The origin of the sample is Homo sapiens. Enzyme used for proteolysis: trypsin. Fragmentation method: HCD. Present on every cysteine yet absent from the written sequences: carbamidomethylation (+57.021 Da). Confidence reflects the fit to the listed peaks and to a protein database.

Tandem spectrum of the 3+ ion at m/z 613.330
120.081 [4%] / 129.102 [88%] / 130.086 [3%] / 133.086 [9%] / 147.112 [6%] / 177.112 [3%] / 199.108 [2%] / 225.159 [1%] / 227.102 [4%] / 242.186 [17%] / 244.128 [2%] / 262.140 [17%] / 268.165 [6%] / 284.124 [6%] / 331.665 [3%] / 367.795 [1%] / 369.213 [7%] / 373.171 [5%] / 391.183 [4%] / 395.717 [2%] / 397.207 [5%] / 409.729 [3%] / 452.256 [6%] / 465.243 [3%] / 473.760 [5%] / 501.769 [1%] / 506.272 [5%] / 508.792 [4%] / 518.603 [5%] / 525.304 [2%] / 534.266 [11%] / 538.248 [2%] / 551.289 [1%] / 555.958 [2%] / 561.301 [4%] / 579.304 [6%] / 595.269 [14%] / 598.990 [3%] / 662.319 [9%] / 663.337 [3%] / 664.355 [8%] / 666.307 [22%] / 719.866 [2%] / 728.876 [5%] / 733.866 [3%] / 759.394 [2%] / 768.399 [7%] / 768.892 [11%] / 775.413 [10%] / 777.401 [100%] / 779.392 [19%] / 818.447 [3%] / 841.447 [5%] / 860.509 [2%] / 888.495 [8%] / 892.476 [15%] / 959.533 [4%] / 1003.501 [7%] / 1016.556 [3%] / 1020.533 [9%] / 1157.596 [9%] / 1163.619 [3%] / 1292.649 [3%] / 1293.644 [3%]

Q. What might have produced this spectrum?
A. [Carbamyl]-LKPEGLHQLLAGFEDK
Probability: 99%
Also possible: none

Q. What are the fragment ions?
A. y14++ (777.401) | a1 (129.102) | y6 (666.307) | y7 (779.392) | y2 (262.140) | y8 (892.476) | y5 (595.269) | y14-NH3++ (768.892) | int PEGLH (534.266) | y9 (1020.533) | y10 (1157.596) | y12++ (664.355) | y9-NH3 (1003.501) | y14-H2O++ (768.399) | y1 (147.112) | b2-NH3 (268.165) | y10++ (579.304) | int PEG (284.124) | b8++ (473.760) | y3-H2O (373.171) | int PEGL (397.207) | y13++ (728.876) | y14+++ (518.603) | y15++ (841.447) | Imm-F (120.081) | y3 (391.183) | y15+++ (561.301) | int PE (227.102) | y1-NH3 (130.086) | b7++ (409.729) | b8-NH3++ (465.243) | b7 (818.447) | y13-H2O++ (719.866) | y4 (538.248) | int PE-CO (199.108) | y2-H2O (244.128) | y9-H2O++ (501.769)